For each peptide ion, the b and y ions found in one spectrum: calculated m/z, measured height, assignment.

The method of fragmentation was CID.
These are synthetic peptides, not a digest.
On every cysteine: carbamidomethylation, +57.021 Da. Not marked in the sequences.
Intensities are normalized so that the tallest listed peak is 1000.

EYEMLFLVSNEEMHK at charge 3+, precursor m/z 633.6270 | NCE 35
• 284.172 | 2 y(2)
• 293.113 | 2 b(2)
• 337.152 | 3 y(5)^2+
• 394.174 | 31 y(6)^2+
• 415.212 | 10 y(3)
• 422.156 | 5 b(3)
• 437.690 | 115 y(7)^2+
• 487.224 | 170 y(8)^2+
• 543.766 | 343 y(9)^2+
• 544.255 | 343 y(4)
• 617.300 | 1000 y(10)^2+
• 666.280 | 56 b(5)
• 673.297 | 15 y(5)
• 673.842 | 759 y(11)^2+
• 739.363 | 589 y(12)^2+
• 803.884 | 353 y(13)^2+
• 813.349 | 10 b(6)
• 874.372 | 9 y(7)
• 876.884 | 11 b(14)^2+
• 926.433 | 7 b(7)
• 973.441 | 3 y(8)
• 1025.501 | 4 b(8)
• 1112.533 | 2 b(9)

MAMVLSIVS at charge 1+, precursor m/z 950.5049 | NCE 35
• 318.202 | 2 y(3)
• 334.125 | 7 b(3)
• 405.234 | 13 y(4)
• 433.194 | 27 b(4)
• 518.318 | 45 y(5)
• 546.278 | 133 b(5)
• 617.387 | 28 y(6)
• 633.310 | 135 b(6)
• 746.394 | 468 b(7)
• 748.427 | 15 y(7)
• 819.464 | 5 y(8)
• 845.462 | 1000 b(8)

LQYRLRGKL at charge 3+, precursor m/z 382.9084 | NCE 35
• 132.102 | 10 y(1)
• 159.113 | 1 y(3)^2+
• 237.163 | 1 y(4)^2+
• 242.150 | 21 b(2)
• 260.197 | 1 y(2)
• 281.161 | 2 b(4)^2+
• 293.705 | 3 y(5)^2+
• 317.218 | 4 y(3)
• 337.703 | 1 b(5)^2+
• 371.756 | 141 y(6)^2+
• 405.213 | 1 b(3)
• 415.753 | 8 b(6)^2+
• 453.288 | 309 y(7)^2+
• 473.319 | 2 y(4)
• 508.312 | 106 b(8)^2+
• 517.317 | 1000 y(8)^2+
• 561.314 | 2 b(4)
• 586.404 | 2 y(5)
• 674.398 | 1 b(5)
• 742.505 | 1 y(6)
• 830.500 | 1 b(6)
• 887.521 | 1 b(7)

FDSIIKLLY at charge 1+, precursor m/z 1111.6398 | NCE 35
• 350.135 | 7 b(3)
• 408.249 | 2 y(3)
• 463.219 | 28 b(4)
• 536.344 | 59 y(4)
• 576.303 | 75 b(5)
• 649.428 | 29 y(5)
• 704.398 | 63 b(6)
• 762.512 | 5 y(6)
• 817.482 | 478 b(7)
• 849.544 | 73 y(7)
• 930.566 | 1000 b(8)
• 964.571 | 1 y(8)

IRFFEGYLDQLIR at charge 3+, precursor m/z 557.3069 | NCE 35
• 175.119 | 111 y(1)
• 201.147 | 4 y(3)^2+
• 265.176 | 9 y(4)^2+
• 270.192 | 13 b(2)
• 288.203 | 452 y(2)
• 322.690 | 105 y(5)^2+
• 347.190 | 21 b(5)^2+
• 375.700 | 25 b(6)^2+
• 379.232 | 335 y(6)^2+
• 401.287 | 241 y(3)
• 417.261 | 3 b(3)
• 457.232 | 525 b(7)^2+
• 460.764 | 73 y(7)^2+
• 489.274 | 78 y(8)^2+
• 513.774 | 1000 b(8)^2+
• 529.346 | 325 y(4)
• 564.329 | 12 b(4)
• 571.287 | 180 b(9)^2+
• 627.330 | 81 y(10)^2+
• 635.317 | 307 b(10)^2+
• 644.373 | 957 y(5)
• 691.859 | 978 b(11)^2+
• 693.372 | 187 b(5)
• 700.864 | 15 y(11)^2+
• 748.401 | 911 b(12)^2+
• 750.393 | 90 b(6)
• 757.457 | 324 y(6)
• 778.915 | 3 y(12)^2+
• 913.457 | 448 b(7)
• 920.520 | 13 y(7)
• 977.541 | 20 y(8)
• 1026.541 | 93 b(8)
• 1106.584 | 1 y(9)
• 1141.568 | 16 b(9)
• 1269.626 | 4 b(10)
• 1382.710 | 11 b(11)

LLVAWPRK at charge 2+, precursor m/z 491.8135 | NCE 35
• 147.113 | 5 y(1)
• 227.175 | 451 b(2)
• 293.677 | 63 y(4)^2+
• 303.214 | 12 y(2)
• 326.244 | 201 b(3)
• 329.195 | 47 y(5)^2+
• 378.729 | 1000 y(6)^2+
• 397.281 | 86 b(4)
• 400.267 | 392 y(3)
• 418.761 | 6 b(7)^2+
• 435.271 | 257 y(7)^2+
• 583.360 | 60 b(5)
• 586.346 | 561 y(4)
• 657.383 | 802 y(5)
• 680.413 | 5 b(6)
• 756.452 | 690 y(6)
• 836.514 | 39 b(7)
• 869.536 | 21 y(7)

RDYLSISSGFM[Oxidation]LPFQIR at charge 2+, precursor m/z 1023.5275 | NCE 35
• 288.203 | 5 y(2)
• 416.262 | 105 y(3)
• 435.199 | 178 b(3)
• 490.246 | 55 b(9)^2+
• 548.283 | 209 b(4)
• 563.330 | 86 y(4)
• 563.780 | 86 b(10)^2+
• 606.316 | 38 y(10)^2+
• 635.315 | 230 b(5)
• 637.298 | 78 b(11)^2+
• 660.383 | 707 y(5)
• 693.840 | 25 b(12)^2+
• 706.374 | 97 y(12)^2+
• 742.366 | 19 b(13)^2+
• 748.399 | 427 b(6)
• 773.467 | 472 y(6)
• 806.432 | 156 y(14)^2+
• 835.431 | 375 b(7)
• 879.930 | 291 b(15)^2+
• 887.963 | 374 y(15)^2+
• 920.502 | 298 y(7)
• 922.463 | 283 b(8)
• 936.472 | 276 b(16)^2+
• 945.477 | 176 y(16)^2+
• 979.484 | 932 b(9)
• 1067.571 | 226 y(8)
• 1124.592 | 271 y(9)
• 1126.553 | 354 b(10)
• 1211.624 | 303 y(10)
• 1273.588 | 379 b(11)
• 1298.656 | 346 y(11)
• 1386.672 | 1000 b(12)
• 1411.740 | 161 y(12)
• 1483.725 | 26 b(13)
• 1498.772 | 299 y(13)
• 1611.856 | 140 y(14)
• 1630.793 | 115 b(14)
• 1758.852 | 144 b(15)
• 1774.920 | 952 y(15)
• 1871.936 | 624 b(16)
• 1889.947 | 272 y(16)

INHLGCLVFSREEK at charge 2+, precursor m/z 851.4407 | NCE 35
• 276.155 | 61 y(2)
• 365.193 | 248 b(3)
• 405.198 | 27 y(3)
• 454.245 | 2 b(8)^2+
• 478.277 | 126 b(4)
• 504.280 | 29 y(8)^2+
• 527.779 | 7 b(9)^2+
• 535.299 | 42 b(5)
• 561.299 | 64 y(4)
• 571.295 | 7 b(10)^2+
• 584.295 | 17 y(9)^2+
• 648.331 | 172 y(5)
• 649.345 | 112 b(11)^2+
• 669.348 | 126 y(11)^2+
• 695.329 | 74 b(6)
• 713.867 | 131 b(12)^2+
• 737.877 | 1000 y(12)^2+
• 778.388 | 686 b(13)^2+
• 794.899 | 200 y(13)^2+
• 795.400 | 462 y(6)
• 808.413 | 182 b(7)
• 894.468 | 189 y(7)
• 907.482 | 269 b(8)
• 1007.552 | 127 y(8)
• 1054.550 | 147 b(9)
• 1141.582 | 31 b(10)
• 1167.583 | 144 y(9)
• 1224.604 | 882 y(10)
• 1297.683 | 39 b(11)
• 1337.688 | 266 y(11)
• 1426.726 | 116 b(12)
• 1474.747 | 37 y(12)
• 1555.769 | 39 b(13)

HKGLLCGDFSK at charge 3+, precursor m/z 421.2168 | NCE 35
• 147.113 | 82 y(1)
• 162.095 | 7 b(3)^2+
• 191.110 | 7 y(3)^2+
• 234.145 | 74 y(2)
• 266.161 | 132 b(2)
• 275.179 | 366 b(5)^2+
• 277.134 | 26 y(5)^2+
• 323.183 | 59 b(3)
• 355.194 | 593 b(6)^2+
• 357.150 | 523 y(6)^2+
• 381.213 | 586 y(3)
• 413.692 | 322 y(7)^2+
• 436.267 | 151 b(4)
• 470.234 | 20 y(8)^2+
• 496.240 | 82 y(4)
• 498.745 | 33 y(9)^2+
• 514.753 | 145 b(9)^2+
• 549.351 | 360 b(5)
• 553.262 | 1000 y(5)
• 558.269 | 388 b(10)^2+
• 562.792 | 94 y(10)^2+
• 709.381 | 36 b(6)
• 713.292 | 669 y(6)
• 766.403 | 3 b(7)
• 826.376 | 14 y(7)
• 881.430 | 12 b(8)
• 939.460 | 2 y(8)
• 996.482 | 2 y(9)
• 1028.498 | 4 b(9)